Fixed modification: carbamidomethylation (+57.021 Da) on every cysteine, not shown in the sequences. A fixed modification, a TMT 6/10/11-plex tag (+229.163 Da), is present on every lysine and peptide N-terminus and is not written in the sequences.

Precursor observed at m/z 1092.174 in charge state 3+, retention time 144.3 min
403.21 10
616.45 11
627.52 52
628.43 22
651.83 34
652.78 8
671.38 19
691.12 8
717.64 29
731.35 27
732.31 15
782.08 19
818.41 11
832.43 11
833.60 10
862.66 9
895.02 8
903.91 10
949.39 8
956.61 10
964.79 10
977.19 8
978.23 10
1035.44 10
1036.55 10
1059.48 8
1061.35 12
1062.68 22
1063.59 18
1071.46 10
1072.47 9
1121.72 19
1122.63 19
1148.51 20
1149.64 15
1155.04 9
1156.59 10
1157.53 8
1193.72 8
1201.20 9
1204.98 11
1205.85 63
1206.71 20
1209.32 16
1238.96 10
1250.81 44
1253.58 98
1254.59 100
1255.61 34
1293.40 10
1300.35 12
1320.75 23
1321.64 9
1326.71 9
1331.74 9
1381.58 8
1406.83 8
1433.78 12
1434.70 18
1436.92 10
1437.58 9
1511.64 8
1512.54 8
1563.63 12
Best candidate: SDLWSCGITAIEMAEGAPPLCDMHPMR
Confidence in the match: confident, 99%
PTMs: only the fixed ones | Intensity explained: 34% | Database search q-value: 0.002 | Source protein: Mitogen-activated protein kinase kinase kinase kinase 4 (MAP4K4, O95819) | Position in protein: 214-240 | Observed mass: 3273.500 Da
Ion assignments: y3 +PMR (403.21) | y5 +MH (671.38) | y8 +LCD (1059.48) | y9 +P (1156.59) | y10 +P (1253.58) | y10++ (627.52) | y12 +GA (1381.58) | y12++ (691.12) | b4 (731.35) | b5 +S (818.41) | b7 +CG (1035.44) | b8 +I (1148.51) | b10 +TA (1320.75) | b11 +I (1433.78) | b24++ (1436.92) | y17++ or b6 (978.23) | b4 isotope (732.31) | b8 isotope (1149.64) | y9 isotope (1157.53) | b10 isotope (1321.64)

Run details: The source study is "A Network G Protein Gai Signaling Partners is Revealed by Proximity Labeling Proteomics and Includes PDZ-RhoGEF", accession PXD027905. Organism of origin: Homo sapiens. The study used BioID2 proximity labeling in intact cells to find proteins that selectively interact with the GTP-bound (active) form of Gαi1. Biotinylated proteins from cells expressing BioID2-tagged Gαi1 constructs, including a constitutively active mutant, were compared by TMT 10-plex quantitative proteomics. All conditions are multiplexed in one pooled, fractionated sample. Peptides were produced with trypsin as the protease. Acquisition details: instrument Orbitrap Fusion, fragmentation CID. Expect fragment mass errors of up to 0.5 m/z.